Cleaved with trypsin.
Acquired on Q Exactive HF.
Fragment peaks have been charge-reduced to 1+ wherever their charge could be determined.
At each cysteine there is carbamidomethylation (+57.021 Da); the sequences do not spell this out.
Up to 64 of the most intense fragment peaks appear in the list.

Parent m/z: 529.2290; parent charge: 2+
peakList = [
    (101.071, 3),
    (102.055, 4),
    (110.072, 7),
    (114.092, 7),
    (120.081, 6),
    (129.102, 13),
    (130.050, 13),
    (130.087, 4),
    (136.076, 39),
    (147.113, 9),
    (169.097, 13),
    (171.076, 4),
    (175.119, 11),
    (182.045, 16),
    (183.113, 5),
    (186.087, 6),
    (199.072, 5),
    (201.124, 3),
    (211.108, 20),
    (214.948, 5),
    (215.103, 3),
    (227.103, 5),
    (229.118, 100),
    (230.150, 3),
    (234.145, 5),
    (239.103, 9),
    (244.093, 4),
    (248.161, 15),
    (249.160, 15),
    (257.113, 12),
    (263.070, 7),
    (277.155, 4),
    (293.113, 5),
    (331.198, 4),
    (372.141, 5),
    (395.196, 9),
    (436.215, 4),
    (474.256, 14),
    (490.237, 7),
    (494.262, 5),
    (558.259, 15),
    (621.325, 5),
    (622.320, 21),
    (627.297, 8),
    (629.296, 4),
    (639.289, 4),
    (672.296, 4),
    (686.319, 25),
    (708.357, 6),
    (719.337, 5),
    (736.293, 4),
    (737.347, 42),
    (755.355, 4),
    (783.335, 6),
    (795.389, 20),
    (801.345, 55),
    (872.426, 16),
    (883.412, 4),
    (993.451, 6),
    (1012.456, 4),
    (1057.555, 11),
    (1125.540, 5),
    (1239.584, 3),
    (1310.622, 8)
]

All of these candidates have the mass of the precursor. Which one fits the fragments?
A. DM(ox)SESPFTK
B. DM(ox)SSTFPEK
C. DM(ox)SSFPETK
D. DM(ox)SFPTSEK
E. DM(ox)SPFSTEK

Choice C, DM(ox)SSFPETK. Matched b and y ions per candidate: 5 for A, 5 for B, 7 for C, 4 for D and 4 for E.

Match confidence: firm, 99%
Fragment matches: 102.06 (immonium E), 120.08 (immonium F), 129.10 (y1-H2O), 130.09 (y1-NH3), 147.11 (y1), 199.07 (b2-CH4SO), 229.12 (y4-NH3(2+)), 230.15 (y2-H2O), 248.16 (y2), 263.07 (b2), 474.26 (y4), 621.33 (y5), 708.36 (y6), 795.39 (y7)